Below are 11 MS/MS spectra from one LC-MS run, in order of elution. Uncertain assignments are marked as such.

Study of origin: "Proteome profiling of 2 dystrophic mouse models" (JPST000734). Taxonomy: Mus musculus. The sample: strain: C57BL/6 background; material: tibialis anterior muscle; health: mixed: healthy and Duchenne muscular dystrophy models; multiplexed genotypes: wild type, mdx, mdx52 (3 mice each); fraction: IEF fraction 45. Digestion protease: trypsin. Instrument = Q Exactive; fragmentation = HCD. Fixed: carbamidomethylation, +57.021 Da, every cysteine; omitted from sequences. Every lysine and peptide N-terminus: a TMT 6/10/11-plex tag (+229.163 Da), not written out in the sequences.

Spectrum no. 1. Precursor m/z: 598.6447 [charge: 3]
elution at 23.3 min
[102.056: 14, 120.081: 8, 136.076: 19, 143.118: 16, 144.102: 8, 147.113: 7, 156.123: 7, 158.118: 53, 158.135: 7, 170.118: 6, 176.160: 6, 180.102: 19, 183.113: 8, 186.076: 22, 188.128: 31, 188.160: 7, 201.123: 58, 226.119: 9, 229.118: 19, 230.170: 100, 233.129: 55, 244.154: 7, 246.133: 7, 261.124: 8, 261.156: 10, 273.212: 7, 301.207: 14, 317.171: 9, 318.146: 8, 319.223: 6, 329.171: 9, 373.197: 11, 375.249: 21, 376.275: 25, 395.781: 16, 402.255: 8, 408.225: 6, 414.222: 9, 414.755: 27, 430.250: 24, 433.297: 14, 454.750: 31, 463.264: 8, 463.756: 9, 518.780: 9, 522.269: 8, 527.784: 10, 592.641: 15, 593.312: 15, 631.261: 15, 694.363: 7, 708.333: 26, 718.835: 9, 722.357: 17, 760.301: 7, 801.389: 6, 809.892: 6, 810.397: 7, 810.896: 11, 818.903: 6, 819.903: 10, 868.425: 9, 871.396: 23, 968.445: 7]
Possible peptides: {"AEYEEDKGK with a calcium ion in place of two protons (+37.947 Da); the site is not settled": "highly likely, 90%"}
Labelled peaks:
102.056 immonium E
136.076 immonium Y
230.170 cleaved tag
273.212 a1
301.207 b1
376.275 y1
395.781 y3^2+
402.255 a2
430.250 b2
433.297 y2
463.264 y4-H2O^2+
463.756 y4-NH3^2+
527.784 y5-H2O^2+
592.641 parent-H2O^3+
593.312 b3
694.363 a4
722.357 b4

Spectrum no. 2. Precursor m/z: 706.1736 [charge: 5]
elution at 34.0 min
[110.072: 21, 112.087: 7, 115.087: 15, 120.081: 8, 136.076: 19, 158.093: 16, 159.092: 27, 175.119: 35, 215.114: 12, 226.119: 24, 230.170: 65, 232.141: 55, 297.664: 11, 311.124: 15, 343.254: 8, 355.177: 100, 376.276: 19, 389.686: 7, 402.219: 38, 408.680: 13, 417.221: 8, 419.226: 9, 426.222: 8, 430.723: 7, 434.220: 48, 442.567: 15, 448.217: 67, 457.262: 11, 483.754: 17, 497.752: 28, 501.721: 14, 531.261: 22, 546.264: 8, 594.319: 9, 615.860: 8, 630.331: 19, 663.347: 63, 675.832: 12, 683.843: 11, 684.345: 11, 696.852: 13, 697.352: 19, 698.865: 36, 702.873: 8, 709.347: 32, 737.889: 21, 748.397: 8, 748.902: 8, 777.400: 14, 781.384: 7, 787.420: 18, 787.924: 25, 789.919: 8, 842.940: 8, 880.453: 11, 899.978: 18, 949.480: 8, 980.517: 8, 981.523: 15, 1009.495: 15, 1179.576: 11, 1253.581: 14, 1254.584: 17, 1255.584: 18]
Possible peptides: {"KGHEENGDAVTEPQVAEEKIEEANGR isolated at M+3": "highly likely, 90%"}
Labelled peaks:
110.072 immonium H
112.087 immonium R-NH3
158.093 y1-NH3
175.119 y1
215.114 y2-NH3
230.170 cleaved tag
232.141 y2
417.221 y4
442.567 b8^3+
546.264 y5
663.347 b8^2+
698.865 b9^2+
737.889 y11^2+
748.397 b10^2+
748.902 b10^2+ iso1
787.420 y12^2+
787.924 y12^2+ iso1
789.919 b11-H2O^2+
842.940 y13-NH3^2+
899.978 y14^2+

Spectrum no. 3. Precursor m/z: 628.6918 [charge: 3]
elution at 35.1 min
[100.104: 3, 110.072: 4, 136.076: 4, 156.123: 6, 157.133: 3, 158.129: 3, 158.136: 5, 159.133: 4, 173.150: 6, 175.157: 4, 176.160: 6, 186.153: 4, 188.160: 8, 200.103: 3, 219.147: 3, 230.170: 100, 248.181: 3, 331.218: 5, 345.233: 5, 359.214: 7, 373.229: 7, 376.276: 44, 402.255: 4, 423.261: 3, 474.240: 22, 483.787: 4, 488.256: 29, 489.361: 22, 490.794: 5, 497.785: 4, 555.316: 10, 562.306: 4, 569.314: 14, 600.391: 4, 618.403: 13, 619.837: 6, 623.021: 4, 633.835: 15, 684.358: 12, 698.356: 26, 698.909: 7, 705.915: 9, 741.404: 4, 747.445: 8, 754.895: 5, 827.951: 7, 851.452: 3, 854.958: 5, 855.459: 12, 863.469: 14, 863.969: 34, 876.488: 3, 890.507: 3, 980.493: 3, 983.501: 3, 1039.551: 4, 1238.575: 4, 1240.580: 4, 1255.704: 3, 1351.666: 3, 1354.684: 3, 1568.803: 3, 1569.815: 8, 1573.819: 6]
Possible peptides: {"E(me)DKYEEEIK": "more likely than not, 65%", "ED(me)KYEEEIK": "less likely, 20%"}
Labelled peaks, taking the likeliest candidate:
136.076 immonium Y
230.170 cleaved tag
345.233 a1
373.229 b1
376.276 y1
423.261 b3^2+
488.256 b2
489.361 y2
569.314 b5^2+
600.391 y3-H2O
618.403 y3
623.021 parent-NH3^3+
633.835 b6^2+
698.356 b7^2+
698.909 y7^2+
747.445 y4
754.895 b8^2+
876.488 y5
1039.551 y6

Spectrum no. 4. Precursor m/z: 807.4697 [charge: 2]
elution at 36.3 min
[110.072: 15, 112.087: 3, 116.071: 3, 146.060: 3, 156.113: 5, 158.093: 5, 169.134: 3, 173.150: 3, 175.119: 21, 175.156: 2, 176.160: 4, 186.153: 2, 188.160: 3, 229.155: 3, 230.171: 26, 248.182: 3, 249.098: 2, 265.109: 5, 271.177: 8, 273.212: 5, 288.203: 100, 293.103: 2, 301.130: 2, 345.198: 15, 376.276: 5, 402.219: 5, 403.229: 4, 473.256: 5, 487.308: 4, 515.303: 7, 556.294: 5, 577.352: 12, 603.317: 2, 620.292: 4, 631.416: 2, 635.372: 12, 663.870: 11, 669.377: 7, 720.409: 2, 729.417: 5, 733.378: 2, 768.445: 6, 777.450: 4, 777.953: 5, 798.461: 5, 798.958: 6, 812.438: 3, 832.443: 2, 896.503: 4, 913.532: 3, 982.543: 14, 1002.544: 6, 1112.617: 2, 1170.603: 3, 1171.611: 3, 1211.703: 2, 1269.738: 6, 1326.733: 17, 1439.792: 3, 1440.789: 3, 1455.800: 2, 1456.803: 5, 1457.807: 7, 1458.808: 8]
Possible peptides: {"DGIID(-h2o)KEDLR": "more likely than not, 75%", "DGIIDKE(-h2o)DLR": "less likely, 10%"}
Labelled peaks, taking the likeliest candidate:
112.087 immonium R-NH3
158.093 y1-NH3
175.119 y1
230.171 cleaved tag
271.177 y2-NH3
288.203 y2
345.198 b1
402.219 b2
403.229 y3
487.308 a3
515.303 b3
635.372 y9^2+
663.870 b8^2+
720.409 b9^2+
798.461 parent-H2O^2+
798.958 parent-NH3^2+
1211.703 b7
1269.738 y9
1326.733 b8

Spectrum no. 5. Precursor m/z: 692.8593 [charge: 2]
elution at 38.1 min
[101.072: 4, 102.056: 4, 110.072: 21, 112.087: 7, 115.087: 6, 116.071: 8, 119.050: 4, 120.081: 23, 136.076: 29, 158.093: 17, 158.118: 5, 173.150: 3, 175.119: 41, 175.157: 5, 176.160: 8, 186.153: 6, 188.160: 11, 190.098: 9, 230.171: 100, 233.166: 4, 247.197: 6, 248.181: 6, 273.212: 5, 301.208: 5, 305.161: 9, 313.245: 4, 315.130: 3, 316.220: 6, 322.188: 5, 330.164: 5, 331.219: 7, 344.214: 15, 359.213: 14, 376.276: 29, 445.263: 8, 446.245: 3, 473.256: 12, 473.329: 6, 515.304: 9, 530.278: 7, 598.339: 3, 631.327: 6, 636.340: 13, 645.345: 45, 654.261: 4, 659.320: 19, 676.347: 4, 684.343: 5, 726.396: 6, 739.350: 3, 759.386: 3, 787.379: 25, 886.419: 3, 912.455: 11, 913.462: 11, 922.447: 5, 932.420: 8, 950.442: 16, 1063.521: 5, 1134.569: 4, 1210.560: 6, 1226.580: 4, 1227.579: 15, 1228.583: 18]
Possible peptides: {"NEGEQYLFR": "almost certain, 99%"}
Labelled peaks:
101.072 immonium Q
102.056 immonium E
112.087 immonium R-NH3
120.081 immonium F
136.076 immonium Y
158.093 y1-NH3
175.119 y1
230.171 cleaved tag
305.161 y2-NH3
315.130 internal-GEQ
316.220 a1
322.188 y2
344.214 b1
445.263 a2
473.256 b2
530.278 b3
598.339 y4
631.327 a4
659.320 b4
684.343 parent-NH3^2+
726.396 y5
759.386 a5
787.379 b5
912.455 y7
913.462 y7 iso1
922.447 a6
950.442 b6
1063.521 b7

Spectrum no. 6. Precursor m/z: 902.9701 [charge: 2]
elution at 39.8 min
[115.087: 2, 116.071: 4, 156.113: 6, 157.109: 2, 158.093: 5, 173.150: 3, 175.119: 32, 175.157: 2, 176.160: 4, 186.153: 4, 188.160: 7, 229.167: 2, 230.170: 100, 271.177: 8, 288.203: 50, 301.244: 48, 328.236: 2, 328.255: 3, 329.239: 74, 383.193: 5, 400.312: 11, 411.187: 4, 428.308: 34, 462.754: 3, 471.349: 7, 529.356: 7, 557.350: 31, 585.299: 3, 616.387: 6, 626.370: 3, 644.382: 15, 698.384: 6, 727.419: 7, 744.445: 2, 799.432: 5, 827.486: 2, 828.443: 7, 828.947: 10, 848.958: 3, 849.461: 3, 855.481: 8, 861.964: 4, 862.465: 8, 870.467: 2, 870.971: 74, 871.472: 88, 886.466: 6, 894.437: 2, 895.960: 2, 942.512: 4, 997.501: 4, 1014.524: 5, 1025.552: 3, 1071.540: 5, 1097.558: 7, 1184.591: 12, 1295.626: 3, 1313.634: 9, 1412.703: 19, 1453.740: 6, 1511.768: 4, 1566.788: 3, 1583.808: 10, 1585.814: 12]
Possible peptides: {"VVESM(ox)QSTLD(-h2o)AEIR": "more likely than not, 75%", "VVESM(ox)QSTLDAE(-h2o)IR": "less likely, 10%"}
Labelled peaks, taking the likeliest candidate:
157.109 y1-H2O
158.093 y1-NH3
175.119 y1
230.170 cleaved tag
271.177 y2-NH3
288.203 y2
301.244 a1
329.239 b1
383.193 internal-TLD(-h2o)A
400.312 a2
411.187 internal-LD(-h2o)AE
428.308 b2
529.356 a3
557.350 b3
585.299 y5
616.387 a4
626.370 b4-H2O
644.382 b4
698.384 y6
727.419 b5-CH4SO
799.432 y7
855.481 b6-CH4SO
870.971 parent-CH4SO^2+
871.472 parent-CH4SO^2+ iso1
886.466 y8
942.512 b7-CH4SO
997.501 y9-NH3
1014.524 y9
1097.558 y10-CH4SO
1184.591 y11-CH4SO
1313.634 y12-CH4SO
1412.703 y13-CH4SO
1453.740 b12-CH4SO

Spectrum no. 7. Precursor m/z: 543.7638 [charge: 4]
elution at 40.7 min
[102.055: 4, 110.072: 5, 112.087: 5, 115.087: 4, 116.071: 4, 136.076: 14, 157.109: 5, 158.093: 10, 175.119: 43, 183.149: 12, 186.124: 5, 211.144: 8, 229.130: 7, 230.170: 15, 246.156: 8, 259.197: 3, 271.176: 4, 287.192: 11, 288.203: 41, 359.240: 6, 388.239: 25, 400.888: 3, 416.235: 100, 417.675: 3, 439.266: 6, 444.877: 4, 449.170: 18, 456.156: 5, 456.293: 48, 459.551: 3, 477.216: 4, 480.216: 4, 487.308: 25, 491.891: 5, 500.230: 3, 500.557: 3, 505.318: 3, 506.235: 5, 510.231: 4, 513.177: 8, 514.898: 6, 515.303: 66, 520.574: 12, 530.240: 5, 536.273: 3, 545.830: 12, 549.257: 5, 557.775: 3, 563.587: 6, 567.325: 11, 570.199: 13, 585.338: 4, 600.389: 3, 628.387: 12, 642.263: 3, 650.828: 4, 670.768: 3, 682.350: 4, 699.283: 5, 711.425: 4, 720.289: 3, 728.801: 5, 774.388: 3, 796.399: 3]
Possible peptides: {"GEVITTYCPANNEPIAR with a calcium ion in place of two protons (+37.947 Da) (unlocalised)": "highly likely, 90%"}
Labelled peaks:
102.055 immonium E
112.087 immonium R-NH3
136.076 immonium Y
157.109 y1-H2O
158.093 y1-NH3
175.119 y1
183.149 internal-PI-CO
211.144 internal-PI
229.130 y2-NH3
230.170 cleaved tag
246.156 y2
259.197 a1
287.192 b1
359.240 y3
388.239 a2
416.235 b2
417.675 y7-NH3^2+
439.266 y4-NH3
449.170 internal-E(ca)PIA
456.293 y4
487.308 a3
510.231 y9^2+
515.303 b3
600.389 a4
628.387 b4
711.425 b5-H2O

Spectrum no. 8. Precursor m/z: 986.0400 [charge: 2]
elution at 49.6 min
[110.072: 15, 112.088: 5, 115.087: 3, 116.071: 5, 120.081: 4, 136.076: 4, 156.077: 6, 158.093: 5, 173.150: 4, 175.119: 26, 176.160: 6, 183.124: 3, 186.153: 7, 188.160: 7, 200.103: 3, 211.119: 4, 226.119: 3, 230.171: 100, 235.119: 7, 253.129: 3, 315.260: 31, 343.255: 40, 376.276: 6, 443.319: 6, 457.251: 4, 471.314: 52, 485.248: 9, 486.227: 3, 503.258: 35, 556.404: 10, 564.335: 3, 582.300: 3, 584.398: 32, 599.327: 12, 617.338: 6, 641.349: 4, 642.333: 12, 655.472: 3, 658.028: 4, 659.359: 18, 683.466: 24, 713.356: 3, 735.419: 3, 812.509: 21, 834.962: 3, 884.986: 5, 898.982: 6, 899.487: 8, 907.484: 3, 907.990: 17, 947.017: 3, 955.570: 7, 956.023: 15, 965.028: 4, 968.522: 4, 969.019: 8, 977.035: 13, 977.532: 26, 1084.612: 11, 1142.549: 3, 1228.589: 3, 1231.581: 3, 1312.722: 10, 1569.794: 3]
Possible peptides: {"IQLVEE(me)ELDRAQER": "highly likely, 85%"}
Labelled peaks:
112.088 immonium R-NH3
158.093 y1-NH3
175.119 y1
200.103 internal-AQ
230.171 cleaved tag
315.260 a1
343.255 b1
443.319 a2
471.314 b2
485.248 y4-H2O
486.227 y4-NH3
503.258 y4
556.404 a3
584.398 b3
641.349 y5-H2O
642.333 y5-NH3
655.472 a4
659.359 y5
683.466 b4
812.509 b5
898.982 b13^2+
899.487 b13^2+ iso1
955.570 b6
977.035 parent-H2O^2+
977.532 parent-NH3^2+
1084.612 b7
1142.549 y9-NH3
1312.722 b9

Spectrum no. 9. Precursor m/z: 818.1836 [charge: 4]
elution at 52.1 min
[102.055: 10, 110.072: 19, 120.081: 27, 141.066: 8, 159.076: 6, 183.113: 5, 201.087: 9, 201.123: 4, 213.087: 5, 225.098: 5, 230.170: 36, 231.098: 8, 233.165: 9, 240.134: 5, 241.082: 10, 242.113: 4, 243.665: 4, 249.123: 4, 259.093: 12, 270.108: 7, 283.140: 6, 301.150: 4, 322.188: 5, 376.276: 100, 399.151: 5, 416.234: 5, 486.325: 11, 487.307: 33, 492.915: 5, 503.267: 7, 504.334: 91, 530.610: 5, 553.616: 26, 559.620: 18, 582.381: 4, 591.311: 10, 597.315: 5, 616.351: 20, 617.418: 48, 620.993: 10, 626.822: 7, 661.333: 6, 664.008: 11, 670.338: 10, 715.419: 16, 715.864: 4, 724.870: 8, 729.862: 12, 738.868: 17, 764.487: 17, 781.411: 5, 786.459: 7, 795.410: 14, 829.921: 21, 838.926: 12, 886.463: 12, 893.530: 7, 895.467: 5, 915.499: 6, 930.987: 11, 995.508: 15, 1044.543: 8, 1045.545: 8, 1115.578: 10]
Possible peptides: {"GESLVAEEAHSHLSLAEVGTEEFLQK isolated at M+1": "almost certain, 99%"}
Labelled peaks:
102.055 immonium E
110.072 immonium H
120.081 immonium F
141.066 internal-GT-H2O
159.076 internal-GT
183.113 internal-SL-H2O
201.087 internal-AE
201.123 internal-SL
213.087 internal-TE-H2O
225.098 internal-HS
230.170 cleaved tag
231.098 internal-TE
241.082 internal-EE-H2O
259.093 internal-EE
376.276 y1
416.234 b2
486.325 y2-H2O
487.307 y2-NH3
492.915 b12^3+
503.267 b3
504.334 y2
530.610 b13^3+
559.620 b14^3+
597.315 b15^3+
616.351 b4
617.418 y3
620.993 b16^3+
626.822 b10^2+
661.333 b11-H2O^2+
664.008 b17^3+
670.338 b11^2+
715.419 b5
729.862 b12-H2O^2+
738.868 b12^2+
764.487 y4
786.459 b6
795.410 b13^2+
829.921 b14-H2O^2+
838.926 b14^2+
886.463 b15-H2O^2+
893.530 y5
895.467 b15^2+
915.499 b7
930.987 b16^2+
995.508 b17^2+
1044.543 b8
1045.545 b8 iso1
1115.578 b9

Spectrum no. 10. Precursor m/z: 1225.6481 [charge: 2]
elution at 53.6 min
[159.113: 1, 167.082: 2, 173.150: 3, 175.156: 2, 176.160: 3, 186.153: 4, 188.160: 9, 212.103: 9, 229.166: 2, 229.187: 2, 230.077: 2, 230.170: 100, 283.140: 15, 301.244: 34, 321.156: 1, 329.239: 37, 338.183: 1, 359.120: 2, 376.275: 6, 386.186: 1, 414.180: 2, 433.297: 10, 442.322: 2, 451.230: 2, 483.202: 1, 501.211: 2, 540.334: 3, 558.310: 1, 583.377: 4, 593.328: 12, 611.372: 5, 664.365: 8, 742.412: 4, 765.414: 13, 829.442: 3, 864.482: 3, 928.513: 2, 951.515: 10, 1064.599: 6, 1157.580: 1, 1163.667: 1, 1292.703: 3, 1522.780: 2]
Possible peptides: {"VPNAMSVNDEVLSVTACGK isolated at M+1": "almost certain, 99%"}
Labelled peaks:
212.103 internal-PN
230.077 internal-ND
230.170 cleaved tag
283.140 internal-PNA
301.244 a1
329.239 b1
359.120 internal-NDE
376.275 y1
414.180 internal-PNAM
433.297 y2
501.211 internal-PNAMS
540.334 b3
583.377 a4
593.328 y3
611.372 b4
664.365 y4
742.412 b5
765.414 y5
829.442 b6
864.482 y6
928.513 b7
951.515 y7
1064.599 y8
1157.580 b9
1163.667 y9
1292.703 y10

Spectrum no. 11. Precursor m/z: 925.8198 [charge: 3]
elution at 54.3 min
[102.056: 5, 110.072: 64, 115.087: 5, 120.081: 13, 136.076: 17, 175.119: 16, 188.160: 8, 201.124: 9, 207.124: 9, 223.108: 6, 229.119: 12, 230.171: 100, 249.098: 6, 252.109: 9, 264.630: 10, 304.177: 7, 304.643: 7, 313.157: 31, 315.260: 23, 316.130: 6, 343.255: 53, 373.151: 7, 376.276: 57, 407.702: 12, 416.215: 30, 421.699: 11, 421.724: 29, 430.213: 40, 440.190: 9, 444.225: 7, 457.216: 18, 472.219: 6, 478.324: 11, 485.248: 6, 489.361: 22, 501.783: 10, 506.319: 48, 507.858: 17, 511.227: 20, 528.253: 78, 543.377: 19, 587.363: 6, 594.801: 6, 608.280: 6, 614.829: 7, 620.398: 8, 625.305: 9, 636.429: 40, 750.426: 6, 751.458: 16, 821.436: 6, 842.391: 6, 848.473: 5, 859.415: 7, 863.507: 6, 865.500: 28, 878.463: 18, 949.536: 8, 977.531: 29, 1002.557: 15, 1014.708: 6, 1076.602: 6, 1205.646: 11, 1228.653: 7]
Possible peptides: {"LYPW(diox)GVVEVENPEHNDFLK": "highly likely, 90%"}
Labelled peaks:
102.056 immonium E
110.072 immonium H
120.081 immonium F
136.076 immonium Y
201.124 internal-VE-CO
229.119 internal-VE
230.171 cleaved tag
252.109 internal-HN
315.260 a1
316.130 internal-PW(diox)
343.255 b1
373.151 internal-PW(diox)G
376.276 y1
472.219 internal-PW(diox)GV
478.324 a2
489.361 y2
501.783 y6^2+
506.319 b2
614.829 y8^2+
636.429 y3
751.458 y4
821.436 b4
848.473 y5-NH3
865.500 y5
878.463 b5
949.536 a6
977.531 b6
1002.557 y6
1076.602 b7
1205.646 b8
1228.653 y8